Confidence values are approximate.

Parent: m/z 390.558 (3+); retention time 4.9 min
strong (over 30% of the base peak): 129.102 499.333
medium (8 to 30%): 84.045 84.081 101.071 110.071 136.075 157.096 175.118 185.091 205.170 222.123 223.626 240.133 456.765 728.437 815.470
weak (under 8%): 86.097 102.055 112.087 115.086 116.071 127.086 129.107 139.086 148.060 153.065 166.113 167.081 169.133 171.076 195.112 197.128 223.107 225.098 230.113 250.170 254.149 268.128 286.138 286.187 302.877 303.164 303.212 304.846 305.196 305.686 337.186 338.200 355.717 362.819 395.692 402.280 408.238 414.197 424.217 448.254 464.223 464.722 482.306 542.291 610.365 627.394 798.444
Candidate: EKPSTQPVKR 99%
Molecular formula: C50H88N16O16
Monoisotopic mass: 1168.6564 Da
Bond coverage: 8 of 9
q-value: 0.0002
Order not shown by the fragments: E1-K2
Peak identities: 84.045: E-H2O immonium, 84.081: K-NH3 immonium, 101.071: Q immonium, 102.055: a1, 112.087: R-NH3 immonium, 175.118: y1, 240.133: b2-H2O, 250.170: y4^2+, 268.128: PST-H2O internal, 286.138: PST internal, 286.187: y2-NH3, 303.212: y2, 304.846: y8^3+, 305.686: y5-NH3^2+, 337.186: b3-H2O, 355.717: y6-H2O^2+, 402.280: y3, 408.238: y7^2+, 414.197: PSTQ internal, 424.217: b4-H2O, 448.254: y8-NH3^2+, 456.765: y8^2+, 482.306: y4-NH3, 499.333: y4, 610.365: y5-NH3, 627.394: y5, 728.437: y6, 798.444: y7-NH3, 815.470: y7

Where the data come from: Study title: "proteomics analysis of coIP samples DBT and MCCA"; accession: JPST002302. Origin (species): Mus musculus. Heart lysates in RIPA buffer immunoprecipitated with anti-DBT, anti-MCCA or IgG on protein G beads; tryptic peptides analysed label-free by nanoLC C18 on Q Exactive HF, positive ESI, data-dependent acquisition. Sample conditions: genotype: wild type; treatment: anti-MCCA antibody pull-down. Peptides were generated by digestion with trypsin. Method used for fragmentation: HCD.